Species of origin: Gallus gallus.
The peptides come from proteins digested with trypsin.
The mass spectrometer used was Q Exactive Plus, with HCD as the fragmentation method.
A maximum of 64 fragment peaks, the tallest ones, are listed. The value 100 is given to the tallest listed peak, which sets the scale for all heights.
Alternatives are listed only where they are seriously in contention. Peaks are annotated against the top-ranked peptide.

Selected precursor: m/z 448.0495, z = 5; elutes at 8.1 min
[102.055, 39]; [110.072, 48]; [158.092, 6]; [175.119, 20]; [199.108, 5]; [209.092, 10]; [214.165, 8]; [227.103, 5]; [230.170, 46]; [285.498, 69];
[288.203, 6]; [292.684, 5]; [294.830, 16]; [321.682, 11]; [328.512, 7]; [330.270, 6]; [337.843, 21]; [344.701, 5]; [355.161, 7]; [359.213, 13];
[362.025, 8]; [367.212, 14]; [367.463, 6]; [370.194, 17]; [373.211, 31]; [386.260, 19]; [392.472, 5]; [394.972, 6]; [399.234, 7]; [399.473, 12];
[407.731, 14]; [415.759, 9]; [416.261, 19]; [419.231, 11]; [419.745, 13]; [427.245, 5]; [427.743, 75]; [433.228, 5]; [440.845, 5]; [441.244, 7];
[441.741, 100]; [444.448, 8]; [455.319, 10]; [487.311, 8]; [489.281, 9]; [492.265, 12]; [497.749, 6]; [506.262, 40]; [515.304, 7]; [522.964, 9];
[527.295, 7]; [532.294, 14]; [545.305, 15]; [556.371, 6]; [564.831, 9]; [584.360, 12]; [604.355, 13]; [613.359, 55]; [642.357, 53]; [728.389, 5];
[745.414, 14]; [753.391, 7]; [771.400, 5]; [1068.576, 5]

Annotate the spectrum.
102.055 (imm. E), 110.072 (imm. H), 158.092 (y1-NH3), 175.119 (y1), 199.108 (int. EP-CO), 209.092 (int. EP-H2O), 227.103 (int. EP), 230.170 (cleaved tag), 288.203 (y2), 294.830 (b6(3+)), 321.682 (y5(2+)), 337.843 (b7(3+)), 344.701 (b4(2+)), 355.161 (int. PEQ), 370.194 (b8(3+)), 373.211 (b5(2+)), 399.234 (y3-NH3), 416.261 (y3), 433.228 (b6-NH3(2+)), 441.741 (b6(2+)), 444.448 (p-H2O(5+)), 455.319 (int. PK[TMT6plex]), 487.311 (int. K[TMT6plex]E), 489.281 (b9(3+)), 497.749 (b7-NH3(2+)), 506.262 (b7(2+)), 527.295 (y4-H2O), 532.294 (b10(3+)), 545.305 (y4), 564.831 (y7(2+)), 584.360 (int. EPK[TMT6plex]), 604.355 (y8-H2O(2+)), 613.359 (y8(2+)), 642.357 (y5), 728.389 (b5-NH3), 745.414 (b5), 753.391 (y6-H2O), 771.400 (y6)

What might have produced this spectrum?
[TMT6plex]-RSSQGHEPK[TMT6plex]EPEQLR, 99%

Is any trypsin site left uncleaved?
Missed cleavage count: 2; located after R1 and K9.

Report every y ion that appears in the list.
y1, y2, y3, y4, y5, y6, y7 and y8.

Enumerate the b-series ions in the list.
b4, b5, b6, b7, b8, b9 and b10.

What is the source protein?
Heteroous nuclear ribonucleoprotein A3 (HNRNPA3, A0A8V0ZQZ3), residues 19 to 33.